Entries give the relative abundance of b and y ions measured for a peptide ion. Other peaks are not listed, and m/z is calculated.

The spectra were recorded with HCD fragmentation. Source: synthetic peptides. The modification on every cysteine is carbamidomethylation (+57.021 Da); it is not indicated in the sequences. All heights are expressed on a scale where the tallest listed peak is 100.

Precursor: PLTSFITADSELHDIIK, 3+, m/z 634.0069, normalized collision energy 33
(147.113;46) (y1)
(187.144;12) (y3++)
(211.144;100) (b2)
(260.197;20) (y2)
(312.192;36) (b3)
(313.187;9) (y5++)
(369.729;8) (y6++)
(373.281;14) (y3)
(399.224;17) (b4)
(477.766;16) (y8++)
(488.308;24) (y4)
(535.280;7) (y9++)
(546.292;33) (b5)
(570.798;12) (y10++)
(621.322;35) (y11++)
(625.367;38) (y5)
(659.376;22) (b6)
(677.864;19) (y12++)
(738.451;29) (y6)
(751.398;18) (y13++)
(760.424;7) (b7)
(764.370;17) (b14++)
(794.914;14) (y14++)
(831.461;7) (b8)
(845.438;36) (y15++)
(867.493;14) (y7)
(954.525;31) (y8)
(1069.552;39) (y9)
(1140.589;49) (y10)
(1241.637;71) (y11)
(1354.721;13) (y12)

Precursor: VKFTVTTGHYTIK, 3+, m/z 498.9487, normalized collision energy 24
(147.113;6) (y1)
(228.171;16) (b2)
(260.197;1) (y2)
(331.187;3) (y5++)
(338.705;1) (b6++)
(359.698;2) (y6++)
(361.245;2) (y3)
(375.239;4) (b3)
(410.222;3) (y7++)
(460.745;6) (y8++)
(476.287;1) (b4)
(486.269;6) (b9++)
(510.280;11) (y9++)
(524.308;3) (y4)
(560.803;18) (y10++)
(575.355;1) (b5)
(618.325;4) (b11++)
(634.338;100) (y11++)
(661.367;4) (y5)
(674.867;3) (b12++)
(698.385;20) (y12++)
(718.388;8) (y6)
(819.436;8) (y7)
(834.472;1) (b8)
(920.484;15) (y8)
(1019.552;6) (y9)

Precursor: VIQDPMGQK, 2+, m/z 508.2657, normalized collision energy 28
(147.113;13) (y1)
(213.160;31) (b2)
(275.171;2) (y2)
(280.647;5) (y5++)
(332.193;12) (y3)
(341.218;6) (b3)
(402.189;8) (y7++)
(456.245;3) (b4)
(458.731;10) (y8++)
(463.233;3) (y4)
(560.286;74) (y5)
(675.313;35) (y6)
(803.372;100) (y7)
(916.456;11) (y8)

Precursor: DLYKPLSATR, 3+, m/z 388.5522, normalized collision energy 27
(174.106;1) (y3++)
(175.119;5) (y1)
(217.622;1) (y4++)
(229.118;9) (b2)
(274.164;1) (y5++)
(276.167;6) (y2)
(322.690;17) (y6++)
(347.204;11) (y3)
(386.737;9) (y7++)
(392.182;1) (b3)
(434.236;31) (y4)
(468.269;6) (y8++)
(520.277;1) (b4)
(524.811;1) (y9++)
(547.320;6) (y5)
(617.329;3) (b5)
(644.373;100) (y6)
(730.413;1) (b6)
(772.468;1) (y7)

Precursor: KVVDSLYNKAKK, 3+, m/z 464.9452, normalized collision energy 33
(147.113;87) (y1)
(228.171;19) (b2)
(237.674;5) (y4++)
(275.208;47) (y2)
(294.695;13) (y5++)
(327.239;18) (b3)
(346.245;73) (y3)
(376.227;31) (y6++)
(432.769;14) (y7++)
(442.266;42) (b4)
(474.340;50) (y4)
(476.285;59) (y8++)
(529.298;50) (b5)
(533.798;58) (y9++)
(559.814;5) (b10++)
(583.332;84) (y10++)
(588.383;94) (y5)
(623.861;7) (b11++)
(632.867;44) (y11++)
(642.382;46) (b6)
(751.446;100) (y6)
(805.445;12) (b7)
(864.530;16) (y7)
(919.488;3) (b8)
(951.562;29) (y8)
(1047.583;2) (b9)
(1066.589;52) (y9)
(1118.620;4) (b10)
(1165.658;6) (y10)